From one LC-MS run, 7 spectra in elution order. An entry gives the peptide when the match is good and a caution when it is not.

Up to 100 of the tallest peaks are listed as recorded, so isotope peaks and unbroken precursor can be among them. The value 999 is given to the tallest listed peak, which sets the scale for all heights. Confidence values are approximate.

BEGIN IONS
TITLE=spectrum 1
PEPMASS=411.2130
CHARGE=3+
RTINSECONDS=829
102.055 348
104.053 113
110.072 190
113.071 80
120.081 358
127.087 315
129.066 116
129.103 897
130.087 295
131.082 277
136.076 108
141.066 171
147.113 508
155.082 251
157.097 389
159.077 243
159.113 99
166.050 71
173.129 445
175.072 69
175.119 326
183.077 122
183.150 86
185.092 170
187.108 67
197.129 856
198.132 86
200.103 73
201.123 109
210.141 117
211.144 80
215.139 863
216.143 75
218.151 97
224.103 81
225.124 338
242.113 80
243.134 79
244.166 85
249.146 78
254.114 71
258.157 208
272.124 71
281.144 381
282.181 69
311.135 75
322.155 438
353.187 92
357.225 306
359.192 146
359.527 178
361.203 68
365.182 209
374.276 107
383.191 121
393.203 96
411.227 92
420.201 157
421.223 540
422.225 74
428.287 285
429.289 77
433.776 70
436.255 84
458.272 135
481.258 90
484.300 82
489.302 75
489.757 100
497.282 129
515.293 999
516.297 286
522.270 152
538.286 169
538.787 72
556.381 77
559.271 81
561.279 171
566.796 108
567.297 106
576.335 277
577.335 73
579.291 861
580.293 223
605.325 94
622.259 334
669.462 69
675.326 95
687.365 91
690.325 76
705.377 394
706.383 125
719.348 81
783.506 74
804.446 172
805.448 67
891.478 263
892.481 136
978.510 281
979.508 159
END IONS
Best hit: QAAC[Carbamidomethyl]IAGVTDPK isolated at M+1
Assignment confidence: moderate
Lower-ranked matches: none in contention
Peak labels:
129.103: y1-H2O
130.087: y1-NH3
147.113: y1
183.077: b2-NH3
200.103: b2
244.166: y2
254.114: b3-NH3
359.192: y3
687.365: y7

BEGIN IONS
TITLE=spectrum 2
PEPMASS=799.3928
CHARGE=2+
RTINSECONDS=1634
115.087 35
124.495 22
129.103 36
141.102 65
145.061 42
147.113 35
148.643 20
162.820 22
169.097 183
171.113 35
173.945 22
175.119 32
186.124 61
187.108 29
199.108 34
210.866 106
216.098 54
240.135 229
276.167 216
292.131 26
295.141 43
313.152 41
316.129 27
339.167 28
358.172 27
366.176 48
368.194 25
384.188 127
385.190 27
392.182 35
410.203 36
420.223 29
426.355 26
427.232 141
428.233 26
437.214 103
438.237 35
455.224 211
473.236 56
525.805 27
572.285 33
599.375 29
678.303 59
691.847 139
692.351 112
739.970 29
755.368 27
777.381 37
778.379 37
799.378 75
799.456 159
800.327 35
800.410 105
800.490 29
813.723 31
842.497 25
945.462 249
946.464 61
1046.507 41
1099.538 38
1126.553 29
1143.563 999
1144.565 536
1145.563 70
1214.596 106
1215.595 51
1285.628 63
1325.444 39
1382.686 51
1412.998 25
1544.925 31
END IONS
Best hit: QSPAAPAGGTDEKPSGK
Assignment confidence: moderate
Lower-ranked matches: QSPAAAPGGTDEKPSGK (very low)
The order of two neighbouring residues is in doubt.
Peak labels, taking the likeliest candidate:
129.103: y1-H2O
141.102: internal PA-CO
145.061: internal SG
147.113: y1
169.097: internal PA
186.124: y2-H2O
187.108: y2-NH3
216.098: b2
240.135: internal PAA
295.141: b3-H2O
313.152: b3
366.176: b4-H2O
384.188: b4
385.190: b4+i
427.232: a5
428.233: a5+i
437.214: b5-H2O
455.224: b5
572.285: y12^2
691.847: y15^2
692.351: y15^2+i
1046.507: y11
1143.563: y12
1144.565: y12+i
1145.563: y12+2i
1214.596: y13
1215.595: y13+i
1285.628: y14
1382.686: y15

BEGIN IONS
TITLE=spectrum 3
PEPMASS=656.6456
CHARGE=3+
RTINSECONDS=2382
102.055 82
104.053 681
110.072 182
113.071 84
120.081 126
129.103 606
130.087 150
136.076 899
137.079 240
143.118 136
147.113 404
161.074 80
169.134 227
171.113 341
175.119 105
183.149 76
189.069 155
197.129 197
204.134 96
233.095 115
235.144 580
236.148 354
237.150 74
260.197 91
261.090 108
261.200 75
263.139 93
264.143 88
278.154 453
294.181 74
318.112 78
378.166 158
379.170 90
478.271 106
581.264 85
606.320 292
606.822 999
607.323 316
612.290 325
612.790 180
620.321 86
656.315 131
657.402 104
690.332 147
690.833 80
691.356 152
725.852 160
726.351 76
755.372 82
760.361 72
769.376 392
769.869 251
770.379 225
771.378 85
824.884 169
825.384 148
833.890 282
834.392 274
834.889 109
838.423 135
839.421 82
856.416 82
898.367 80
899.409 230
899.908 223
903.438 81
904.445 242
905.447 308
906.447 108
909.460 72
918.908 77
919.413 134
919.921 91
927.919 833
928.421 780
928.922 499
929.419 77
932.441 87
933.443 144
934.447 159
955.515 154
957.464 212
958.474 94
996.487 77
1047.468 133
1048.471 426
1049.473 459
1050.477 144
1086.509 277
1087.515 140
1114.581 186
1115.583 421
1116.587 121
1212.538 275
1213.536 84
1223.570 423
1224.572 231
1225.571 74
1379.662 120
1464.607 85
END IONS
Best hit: IGMESAGIH[Oxidation]EATYNSIMK
Assignment confidence: high
Lower-ranked matches: none in contention
Formula: C83H134N22O29S2
Peak labels:
102.055: imm. E
104.053: imm. M
110.072: imm. H
129.103: y1-H2O
130.087: y1-NH3
136.076: imm. Y
137.079: imm. Y+i
143.118: a2
147.113: y1
171.113: b2
278.154: y2
318.112: internal GME
478.271: y4
690.332: y12^2
690.833: y12^2+i
725.852: y13^2
726.351: y13^2+i
755.372: y6
760.361: y14-H2O^2
769.376: y14^2
824.884: y15-H2O^2
825.384: y15-H2O^2+i
833.890: y15^2
834.392: y15^2+i
834.889: y15^2+2i
838.423: y7-H2O
839.421: y7-H2O+i
856.416: y7
899.409: y16^2
899.908: y16^2+i
909.460: y8-H2O
918.908: y17-H2O^2
919.413: y17-NH3^2
919.921: y17-NH3^2+i
927.919: y17^2
928.421: y17^2+i
928.922: y17^2+2i
929.419: y17^2+3i
1379.662: y12

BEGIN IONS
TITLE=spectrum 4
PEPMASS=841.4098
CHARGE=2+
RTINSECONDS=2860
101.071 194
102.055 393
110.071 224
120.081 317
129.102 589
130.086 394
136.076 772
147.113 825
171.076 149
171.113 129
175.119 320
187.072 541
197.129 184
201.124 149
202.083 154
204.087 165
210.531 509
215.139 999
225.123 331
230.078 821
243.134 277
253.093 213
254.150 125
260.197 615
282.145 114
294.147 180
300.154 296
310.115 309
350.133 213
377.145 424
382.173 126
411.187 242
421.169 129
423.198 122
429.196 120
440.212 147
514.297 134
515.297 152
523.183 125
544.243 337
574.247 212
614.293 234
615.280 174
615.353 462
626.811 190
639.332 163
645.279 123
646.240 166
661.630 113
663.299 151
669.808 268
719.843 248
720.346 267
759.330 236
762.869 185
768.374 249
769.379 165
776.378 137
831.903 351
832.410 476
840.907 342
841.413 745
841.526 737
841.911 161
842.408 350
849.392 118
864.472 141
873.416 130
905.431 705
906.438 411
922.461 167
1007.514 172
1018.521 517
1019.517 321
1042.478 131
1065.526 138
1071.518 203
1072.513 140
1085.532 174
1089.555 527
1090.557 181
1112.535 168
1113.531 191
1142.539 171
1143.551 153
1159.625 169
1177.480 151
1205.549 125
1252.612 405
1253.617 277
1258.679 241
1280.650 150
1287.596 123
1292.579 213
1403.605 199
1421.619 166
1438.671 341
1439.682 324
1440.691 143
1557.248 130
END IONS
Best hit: ELGEYALHEYTEVK isolated at M+1
Assignment confidence: very high
Lower-ranked matches: none in contention
Formula: C76H113N17O26
Peak labels:
102.055: a1
110.071: imm. H
129.102: y1-H2O
130.086: y1-NH3
136.076: imm. Y
147.113: y1
171.113: internal LG
187.072: internal GE
215.139: a2
225.123: b2-H2O
243.134: b2
282.145: b3-H2O
300.154: b3
350.133: internal GEY
411.187: b4-H2O
421.169: internal GEYA
429.196: b4
574.247: b5-H2O
626.811: y10^2
639.332: y5
645.279: b6-H2O
663.299: b6
719.843: y12^2
720.346: y12^2+i
768.374: y6
769.379: y6+i
776.378: b7
831.903: precursor-H2O^2
832.410: precursor-H2O^2+i
840.907: precursor^2
841.413: precursor^2+i
841.911: precursor^2+2i
905.431: y7
906.438: y7+i
1018.521: y8
1019.517: y8+i
1042.478: b9
1089.555: y9
1090.557: y9+i
1205.549: b10
1252.612: y10
1253.617: y10+i
1438.671: y12
1439.682: y12+i
1440.691: y12+2i

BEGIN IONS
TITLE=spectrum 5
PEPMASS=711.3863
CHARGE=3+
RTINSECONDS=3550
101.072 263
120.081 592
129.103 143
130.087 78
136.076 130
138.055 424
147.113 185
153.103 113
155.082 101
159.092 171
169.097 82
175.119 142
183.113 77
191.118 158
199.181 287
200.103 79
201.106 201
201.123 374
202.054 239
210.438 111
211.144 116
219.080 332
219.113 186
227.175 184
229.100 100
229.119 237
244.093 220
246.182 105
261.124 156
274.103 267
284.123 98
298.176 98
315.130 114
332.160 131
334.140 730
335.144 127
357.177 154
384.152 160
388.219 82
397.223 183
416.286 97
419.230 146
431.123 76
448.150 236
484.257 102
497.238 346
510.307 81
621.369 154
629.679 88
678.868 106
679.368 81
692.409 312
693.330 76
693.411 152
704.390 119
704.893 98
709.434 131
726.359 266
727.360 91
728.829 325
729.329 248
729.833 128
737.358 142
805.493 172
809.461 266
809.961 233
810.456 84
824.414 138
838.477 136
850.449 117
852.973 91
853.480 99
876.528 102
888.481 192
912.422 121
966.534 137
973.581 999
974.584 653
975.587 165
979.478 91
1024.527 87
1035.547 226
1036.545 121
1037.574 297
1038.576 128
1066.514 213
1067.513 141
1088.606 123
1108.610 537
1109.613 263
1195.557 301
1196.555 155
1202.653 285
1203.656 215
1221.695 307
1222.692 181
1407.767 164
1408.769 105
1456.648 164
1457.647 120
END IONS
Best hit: GPPQLFTLDKFDVAGAGASLK
Assignment confidence: very low
Lower-ranked matches: none in contention
Peak labels:
101.072: imm. Q
120.081: imm. F
129.103: y1-H2O
130.087: y1-NH3
147.113: y1
155.082: b2
201.123: y4-NH3^2
888.481: y10
1035.547: y11
1036.545: y11+i

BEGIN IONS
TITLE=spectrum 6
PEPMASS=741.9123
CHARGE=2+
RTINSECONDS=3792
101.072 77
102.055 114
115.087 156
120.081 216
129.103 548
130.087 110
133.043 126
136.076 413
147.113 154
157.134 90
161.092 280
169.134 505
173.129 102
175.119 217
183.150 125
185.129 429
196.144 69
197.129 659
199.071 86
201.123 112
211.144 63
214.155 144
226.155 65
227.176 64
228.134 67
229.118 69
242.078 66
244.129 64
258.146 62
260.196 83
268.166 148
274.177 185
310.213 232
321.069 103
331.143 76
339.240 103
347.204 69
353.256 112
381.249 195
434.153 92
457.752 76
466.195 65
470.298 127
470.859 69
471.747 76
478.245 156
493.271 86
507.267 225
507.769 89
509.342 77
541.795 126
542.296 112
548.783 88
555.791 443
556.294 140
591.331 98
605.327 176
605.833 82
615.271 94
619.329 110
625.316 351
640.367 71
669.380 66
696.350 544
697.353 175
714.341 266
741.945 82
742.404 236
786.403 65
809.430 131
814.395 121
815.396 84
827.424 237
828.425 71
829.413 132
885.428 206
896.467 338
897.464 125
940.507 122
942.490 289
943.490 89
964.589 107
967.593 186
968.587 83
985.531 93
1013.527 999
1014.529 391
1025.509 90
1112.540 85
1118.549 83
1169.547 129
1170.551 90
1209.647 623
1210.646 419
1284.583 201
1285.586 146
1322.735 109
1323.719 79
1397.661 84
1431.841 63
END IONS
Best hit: KPIGLC[Carbamidomethyl]C[Carbamidomethyl]IAPVLAA
Assignment confidence: very high
Lower-ranked matches: none in contention
Formula: C66H115N17O17S2
Peak labels:
133.043: imm. C(cam)
161.092: y2
226.155: b2
268.166: internal PIG
274.177: y3
310.213: internal PVL
331.143: internal GLC[Carbamidomethyl]
339.240: b3
381.249: internal PIGL
434.153: internal LC[Carbamidomethyl]C[Carbamidomethyl]
470.298: y5
471.747: b8^2
507.267: b9^2
507.769: b9^2+i
509.342: b5
555.791: b10^2
556.294: b10^2+i
605.327: b11^2
605.833: b11^2+i
669.380: b6
829.413: b7
942.490: b8
943.490: b8+i
985.531: a9
1013.527: b9
1014.529: b9+i
1209.647: b11
1210.646: b11+i
1322.735: b12

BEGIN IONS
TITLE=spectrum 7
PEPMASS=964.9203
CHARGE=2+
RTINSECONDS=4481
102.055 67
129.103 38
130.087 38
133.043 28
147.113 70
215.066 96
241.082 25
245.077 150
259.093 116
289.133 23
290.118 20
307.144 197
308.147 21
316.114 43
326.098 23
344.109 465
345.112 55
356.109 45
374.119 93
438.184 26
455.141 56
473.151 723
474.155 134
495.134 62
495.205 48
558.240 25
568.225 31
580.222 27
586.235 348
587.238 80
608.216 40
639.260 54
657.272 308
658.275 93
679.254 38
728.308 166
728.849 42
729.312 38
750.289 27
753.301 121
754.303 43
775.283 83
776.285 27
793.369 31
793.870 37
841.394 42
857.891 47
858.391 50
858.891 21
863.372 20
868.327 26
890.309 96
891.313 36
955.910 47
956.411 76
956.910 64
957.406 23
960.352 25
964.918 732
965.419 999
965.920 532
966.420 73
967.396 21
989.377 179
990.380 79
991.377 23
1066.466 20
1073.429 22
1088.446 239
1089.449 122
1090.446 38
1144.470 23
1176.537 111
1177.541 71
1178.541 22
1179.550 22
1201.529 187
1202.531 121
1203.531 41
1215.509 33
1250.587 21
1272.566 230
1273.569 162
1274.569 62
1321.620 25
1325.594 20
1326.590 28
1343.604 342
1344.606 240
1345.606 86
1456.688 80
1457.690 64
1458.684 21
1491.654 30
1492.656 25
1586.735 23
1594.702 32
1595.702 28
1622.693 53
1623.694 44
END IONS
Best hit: M[Oxidation]EDDVAALVVDNGSGMC[Carbamidomethyl]K isolated at M+2
Assignment confidence: moderate
Lower-ranked matches: M[Oxidation]DDDIAALVVDNGSGMC[Carbamidomethyl]K isolated at M+2 (very low)
Different peptides fit this precursor.
Peak labels, taking the likeliest candidate:
102.055: imm. E
129.103: y1-H2O
130.087: y1-NH3
133.043: imm. C(cam)
147.113: y1
289.133: y2-H2O
290.118: y2-NH3
307.144: y2
308.147: y2+i
438.184: y3
495.205: y4
639.260: y6
753.301: y7
754.303: y7+i
868.327: y8
967.396: y9
1066.466: y10
1250.587: y12
1321.620: y13

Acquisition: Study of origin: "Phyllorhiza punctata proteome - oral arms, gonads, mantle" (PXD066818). Proteomic profiling of the invasive, bloom-forming jellyfish Phyllorhiza punctata across three tissues (oral arms, gonads, mantle) from aquarium-maintained adult specimens, integrated with transcriptome data to describe tissue-specific functions, venom components such as jellyfish toxins and phospholipase A2, and antimicrobial peptide candidates. One run per tissue. Tissues lysed in SDT buffer with sonication and heating, FASP with urea, iodoacetamide alkylation, trypsin digestion, desalting; nanoLC C18 (25 cm) 90 min gradient, Q Exactive HF positive mode, data-dependent top-15; spectral counting. Digested with trypsin. The instrument was Q Exactive HF.